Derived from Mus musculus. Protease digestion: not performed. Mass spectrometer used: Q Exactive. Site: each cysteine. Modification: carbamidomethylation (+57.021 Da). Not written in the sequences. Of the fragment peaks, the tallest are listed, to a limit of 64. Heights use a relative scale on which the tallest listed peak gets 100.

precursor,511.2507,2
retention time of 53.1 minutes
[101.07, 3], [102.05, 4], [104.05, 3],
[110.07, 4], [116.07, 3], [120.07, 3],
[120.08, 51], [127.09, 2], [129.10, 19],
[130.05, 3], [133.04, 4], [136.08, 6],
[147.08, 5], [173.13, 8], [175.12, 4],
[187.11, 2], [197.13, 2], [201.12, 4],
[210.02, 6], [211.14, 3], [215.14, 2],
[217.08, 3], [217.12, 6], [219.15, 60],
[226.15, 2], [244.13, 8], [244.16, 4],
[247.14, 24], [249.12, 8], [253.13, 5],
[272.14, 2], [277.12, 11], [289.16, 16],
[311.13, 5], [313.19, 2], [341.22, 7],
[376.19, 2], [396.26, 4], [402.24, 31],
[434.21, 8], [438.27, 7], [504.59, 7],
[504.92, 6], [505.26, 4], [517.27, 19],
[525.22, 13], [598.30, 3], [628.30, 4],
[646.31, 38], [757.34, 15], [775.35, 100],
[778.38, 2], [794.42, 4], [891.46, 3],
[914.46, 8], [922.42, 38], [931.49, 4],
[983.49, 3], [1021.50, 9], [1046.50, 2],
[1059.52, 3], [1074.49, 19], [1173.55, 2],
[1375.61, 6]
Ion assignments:
175.12 → y1 +R
289.16 → y3 +GG
402.24 → y4 +I
517.27 → y5 +D
646.31 → y6 +E
775.35 → y7 +E
922.42 → y8 +F
247.14 → b2 +VF
376.19 → b3 +E
272.14 → y3-NH3
628.30 → y6-H2O
757.34 → y7-H2O
219.15 → a2
249.12 → FE-CO internal
277.12 → FE internal
102.05 → imm E
120.08 → imm F
Possible identities:
* VFEEDIGGR (high)
Intensity explained: 64%
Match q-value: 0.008
Protein: Glycerol-3-phosphate dehydrogenase [NAD(+)], cytoplasmic (Gpd1, P13707)
Species: Mus musculus
Order not shown by the fragments: none